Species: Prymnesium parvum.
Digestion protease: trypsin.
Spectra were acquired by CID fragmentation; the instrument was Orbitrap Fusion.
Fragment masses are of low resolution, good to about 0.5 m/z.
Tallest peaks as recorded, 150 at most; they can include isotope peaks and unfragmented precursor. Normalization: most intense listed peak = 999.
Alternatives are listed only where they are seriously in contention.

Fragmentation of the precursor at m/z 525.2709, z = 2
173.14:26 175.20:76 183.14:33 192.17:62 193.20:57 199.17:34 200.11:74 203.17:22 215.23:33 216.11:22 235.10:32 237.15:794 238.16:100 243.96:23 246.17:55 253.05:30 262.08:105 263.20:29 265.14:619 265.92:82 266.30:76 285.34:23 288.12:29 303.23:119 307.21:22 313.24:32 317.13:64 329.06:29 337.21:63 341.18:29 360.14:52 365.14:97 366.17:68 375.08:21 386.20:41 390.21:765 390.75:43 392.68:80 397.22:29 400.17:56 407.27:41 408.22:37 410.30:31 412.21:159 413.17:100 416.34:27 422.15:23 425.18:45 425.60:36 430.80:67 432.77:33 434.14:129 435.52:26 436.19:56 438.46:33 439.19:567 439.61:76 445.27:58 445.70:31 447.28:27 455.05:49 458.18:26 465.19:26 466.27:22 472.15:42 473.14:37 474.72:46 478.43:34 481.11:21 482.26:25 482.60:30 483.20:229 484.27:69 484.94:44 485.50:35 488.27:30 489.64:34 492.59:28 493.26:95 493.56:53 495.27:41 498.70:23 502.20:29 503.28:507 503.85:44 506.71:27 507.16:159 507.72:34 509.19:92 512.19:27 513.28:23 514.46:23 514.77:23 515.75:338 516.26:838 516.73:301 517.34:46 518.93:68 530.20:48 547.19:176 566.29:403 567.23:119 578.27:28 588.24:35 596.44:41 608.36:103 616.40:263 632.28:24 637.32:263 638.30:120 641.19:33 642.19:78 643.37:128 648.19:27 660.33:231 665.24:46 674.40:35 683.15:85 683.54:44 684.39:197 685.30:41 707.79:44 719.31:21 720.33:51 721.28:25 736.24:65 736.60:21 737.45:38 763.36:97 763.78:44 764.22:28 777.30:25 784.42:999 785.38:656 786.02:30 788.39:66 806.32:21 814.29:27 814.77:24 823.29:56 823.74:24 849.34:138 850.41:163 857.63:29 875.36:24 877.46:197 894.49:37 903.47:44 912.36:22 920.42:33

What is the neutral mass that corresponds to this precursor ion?
With 1.00728 as the proton mass, (m/z − 1.00728) × 2 = 1048.527 Da.

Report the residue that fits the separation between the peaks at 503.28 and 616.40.
A residue mass of 113.08, that of leucine or isoleucine (L/I), matches the observed gap of 113.12.

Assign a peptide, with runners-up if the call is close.
TANM[Oxidation]ILSQR
Match confidence: 99%

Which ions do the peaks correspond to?
173.14 = b2, 175.20 = y1, 303.23 = y2, 390.21 = y3, 434.14 = b4, 439.19 = y7(2+), 503.28 = y4, 516.26 = precursor-18(2+), 530.20 = b5-17, 547.19 = b5, 616.40 = y5, 643.37 = b6-17, 660.33 = b6, 763.36 = y6, 875.36 = b8, 877.46 = y7

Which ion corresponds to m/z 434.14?
The ion at m/z 434.14 is b4, corresponding to the first 4 residues (TANM), charge 1+.